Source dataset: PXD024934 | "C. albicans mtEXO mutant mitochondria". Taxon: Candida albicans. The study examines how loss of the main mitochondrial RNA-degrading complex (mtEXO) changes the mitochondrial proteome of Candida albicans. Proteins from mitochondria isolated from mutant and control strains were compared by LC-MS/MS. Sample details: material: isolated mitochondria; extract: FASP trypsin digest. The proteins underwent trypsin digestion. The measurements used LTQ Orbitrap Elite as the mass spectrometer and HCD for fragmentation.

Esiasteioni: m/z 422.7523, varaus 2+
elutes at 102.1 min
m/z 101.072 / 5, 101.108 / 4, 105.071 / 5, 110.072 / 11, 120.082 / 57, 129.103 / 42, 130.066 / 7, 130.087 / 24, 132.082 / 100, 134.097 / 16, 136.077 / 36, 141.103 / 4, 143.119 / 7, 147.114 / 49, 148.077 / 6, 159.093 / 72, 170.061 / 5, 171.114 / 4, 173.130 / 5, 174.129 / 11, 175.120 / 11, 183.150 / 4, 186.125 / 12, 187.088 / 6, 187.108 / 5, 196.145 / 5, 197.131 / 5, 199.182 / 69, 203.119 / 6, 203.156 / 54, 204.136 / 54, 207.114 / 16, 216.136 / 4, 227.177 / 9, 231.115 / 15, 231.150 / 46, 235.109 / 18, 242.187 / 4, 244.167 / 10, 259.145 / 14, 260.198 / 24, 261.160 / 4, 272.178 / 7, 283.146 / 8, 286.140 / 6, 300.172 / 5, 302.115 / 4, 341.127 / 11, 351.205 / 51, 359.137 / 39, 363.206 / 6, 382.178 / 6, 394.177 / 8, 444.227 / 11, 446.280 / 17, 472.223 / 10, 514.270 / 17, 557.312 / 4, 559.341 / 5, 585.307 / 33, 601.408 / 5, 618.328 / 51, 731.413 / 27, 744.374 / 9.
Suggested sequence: LLGDWLK (very strong, 99%)
Calculated mass: 843.4854 Da
Order not shown by the fragments: G3-D4
Peak annotations: 147.11 is y1, 260.20 is y2, 446.28 is y3, 618.33 is y5, 731.41 is y6, 227.18 is b2, 585.31 is b5, 129.10 is y1-H2O, 130.09 is y1-NH3, 242.19 is y2-H2O, 199.18 is a2, 557.31 is a5, 286.14 is int(LGD), 359.14 is int(GDW), 472.22 is int(LGDW), 101.11 is imm(K), 159.09 is imm(W)